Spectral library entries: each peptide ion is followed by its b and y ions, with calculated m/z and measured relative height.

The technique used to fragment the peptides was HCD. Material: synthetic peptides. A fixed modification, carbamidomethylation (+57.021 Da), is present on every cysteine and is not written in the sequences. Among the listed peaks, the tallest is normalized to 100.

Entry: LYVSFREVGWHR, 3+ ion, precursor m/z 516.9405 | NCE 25
175.119 1 y1
249.632 1 y3 2+
277.155 14 b2
278.143 1 y4 2+
312.178 1 y2
327.677 1 y5 2+
376.223 1 b3
383.716 1 b6 2+
448.237 1 b7 2+
463.255 1 b4
470.249 1 y7 2+
498.257 1 y3
543.783 3 y8 2+
555.279 2 y4
587.299 27 y9 2+
619.322 1 b10 2+
636.833 100 y10 2+
654.347 1 y5
718.365 28 y11 2+
783.390 1 y6
895.467 1 b7
994.536 1 b8
1051.557 1 b9

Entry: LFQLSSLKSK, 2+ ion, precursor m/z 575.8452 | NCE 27
147.113 6 y1
234.145 18 y2
261.160 51 b2
325.198 1 y6 2+
362.240 11 y3
389.218 65 b3
445.769 50 y8 2+
475.324 7 y4
502.302 13 b4
519.303 67 y9 2+
562.356 21 y5
589.334 3 b5
649.388 85 y6
676.366 2 b6
762.472 96 y7
789.451 3 b7
890.531 100 y8
917.545 1 b8
1004.578 5 b9
1037.599 12 y9

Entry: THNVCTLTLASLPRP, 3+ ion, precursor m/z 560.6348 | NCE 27
239.114 9 b2
357.155 4 b6 2+
369.224 62 y3
452.225 9 b4
464.221 22 b8 2+
482.309 16 y4
520.763 9 b9 2+
569.341 100 y5
612.256 8 b5
640.378 94 y6
713.304 24 b6
753.462 34 y7
782.917 3 b14 2+
826.388 16 b7
854.509 36 y8
927.435 21 b8
967.594 3 y9

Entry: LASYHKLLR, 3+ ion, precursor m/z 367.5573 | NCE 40
175.119 71 y1
185.128 7 b2
288.203 19 y2
333.724 60 y5 2+
401.287 53 y3
415.256 5 y6 2+
458.772 6 y7 2+
529.382 100 y4
666.441 43 y5
829.504 8 y6

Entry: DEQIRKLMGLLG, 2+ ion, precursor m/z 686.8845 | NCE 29
189.123 92 y2
245.077 44 b2
373.135 62 b3
490.269 18 y5
507.774 22 b8 2+
536.284 15 b9 2+
564.850 31 y10 2+
592.826 94 b10 2+
629.371 77 y11 2+
642.321 20 b5
649.368 100 b11 2+
770.416 25 b6
883.500 40 b7
1014.540 41 b8
1184.646 32 b10

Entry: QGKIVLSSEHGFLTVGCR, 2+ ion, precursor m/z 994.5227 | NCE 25
175.119 18 y1
335.150 23 y2
392.171 28 y3
427.266 23 b4
491.239 11 y4
526.335 36 b5
592.287 14 y5
639.419 14 b6
705.371 11 y6
726.451 9 b7
781.393 10 y14 2+
837.935 16 y15 2+
852.440 12 y7
901.983 17 y16 2+
909.461 46 y8
1046.520 58 y9
1079.584 24 b10
1175.563 26 y10
1262.595 32 y11
1349.627 100 y12
1462.711 59 y13
1561.779 32 y14
1596.874 10 b15
1674.863 19 y15

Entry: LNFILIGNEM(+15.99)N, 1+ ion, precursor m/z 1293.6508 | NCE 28
133.061 2 y1
228.134 13 b2
280.096 27 y2
375.203 66 b3
409.139 13 y3
488.287 100 b4
523.182 10 y4
580.203 40 y5
601.371 91 b5
693.287 63 y6
714.455 26 b6
771.476 6 b7
806.371 43 y7
885.519 5 b8
919.455 5 y8
1014.562 12 b9
1066.524 3 y9
1161.597 2 b10
1180.567 1 y10

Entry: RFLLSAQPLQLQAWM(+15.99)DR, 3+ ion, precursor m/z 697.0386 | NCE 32
175.119 12 y1
290.146 5 y2
344.711 3 b6 2+
408.740 6 b7 2+
417.261 4 b3
437.181 7 y3
457.266 10 b8 2+
513.808 3 b9 2+
530.345 10 b4
532.253 1 y8 2+
577.838 3 b10 2+
617.377 14 b5
623.261 17 y4
634.380 3 b11 2+
637.322 10 y10 2+
688.414 19 b6
694.298 24 y5
816.473 100 b7
822.356 22 y6
935.440 19 y7
1026.609 12 b9
1063.499 17 y8
1154.668 13 b10
1176.583 2 y9
1267.752 3 b11
1273.636 8 y10

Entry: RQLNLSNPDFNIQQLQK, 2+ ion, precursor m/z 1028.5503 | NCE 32
147.113 23 y1
275.171 31 y2
285.167 10 b2
388.255 42 y3
398.251 8 b3
512.294 14 b4
516.314 29 y4
625.378 18 b5
644.373 16 y5
650.326 16 b11 2+
706.868 11 b12 2+
712.410 26 b6
826.453 100 b7
1018.568 14 y8
1038.533 69 b9
1185.601 22 b10
1230.648 13 y10
1299.644 28 b11
1412.728 23 b12
1540.787 15 b13
1668.845 8 b14

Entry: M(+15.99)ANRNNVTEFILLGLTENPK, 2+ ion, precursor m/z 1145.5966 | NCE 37
147.113 24 y1
244.166 100 y2
358.208 25 y3
487.251 13 y4
588.299 13 y5
597.272 25 b10 2+
653.814 14 b11 2+
758.404 21 y7
816.378 11 b7
1046.468 13 b9
1193.537 21 b10
1306.621 12 b11

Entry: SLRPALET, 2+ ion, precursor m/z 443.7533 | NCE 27
120.066 57 y1
201.123 3 b2
249.108 3 y2
263.161 2 b5 2+
319.703 5 b6 2+
357.224 19 b3
362.192 1 y3
384.224 11 b7 2+
454.277 1 b4
525.314 37 b5
530.282 3 y5
638.398 100 b6
686.383 6 y6
767.441 90 b7